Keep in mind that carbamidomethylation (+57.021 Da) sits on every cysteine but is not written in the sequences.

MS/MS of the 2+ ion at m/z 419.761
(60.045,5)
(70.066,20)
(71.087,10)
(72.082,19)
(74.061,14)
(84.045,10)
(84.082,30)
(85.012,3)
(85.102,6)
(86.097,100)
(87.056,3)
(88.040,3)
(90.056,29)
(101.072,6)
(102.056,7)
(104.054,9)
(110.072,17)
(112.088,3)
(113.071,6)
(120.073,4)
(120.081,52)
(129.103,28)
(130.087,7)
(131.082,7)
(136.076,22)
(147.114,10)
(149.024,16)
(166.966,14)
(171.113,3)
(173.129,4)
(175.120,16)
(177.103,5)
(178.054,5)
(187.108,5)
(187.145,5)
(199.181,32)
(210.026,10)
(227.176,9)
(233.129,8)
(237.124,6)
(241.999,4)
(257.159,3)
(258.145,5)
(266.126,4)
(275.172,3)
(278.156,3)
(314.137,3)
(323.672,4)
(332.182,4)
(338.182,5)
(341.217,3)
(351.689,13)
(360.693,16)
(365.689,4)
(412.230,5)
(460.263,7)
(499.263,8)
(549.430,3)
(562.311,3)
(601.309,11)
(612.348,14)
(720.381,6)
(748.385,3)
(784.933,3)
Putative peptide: LLISHQK
P(correct): 99%
Mods: none | Theoretical neutral mass: 837.5072 Da | Share of listed intensity explained: 42% | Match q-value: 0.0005 | Measured neutral mass: 837.507 Da | Residues whose order the peaks leave open: none
Fragment ions:
60.045  immonium S
84.045  immonium Q-NH3
84.082  immonium K-NH3
86.097  immonium L/I
101.072  immonium Q
110.072  immonium H
129.103  y1-H2O
130.087  y1-NH3
147.114  y1
199.181  a2
227.176  b2
257.159  y2-H2O
258.145  y2-NH3
275.172  y2
338.182  int ISH
412.230  y3
499.263  y4
612.348  y5

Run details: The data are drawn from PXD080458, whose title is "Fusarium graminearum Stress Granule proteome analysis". The biological source of the sample is Fusarium graminearum. Sample details: extract: stress granule-enriched fraction. The protease used was trypsin. Spectra from Q Exactive.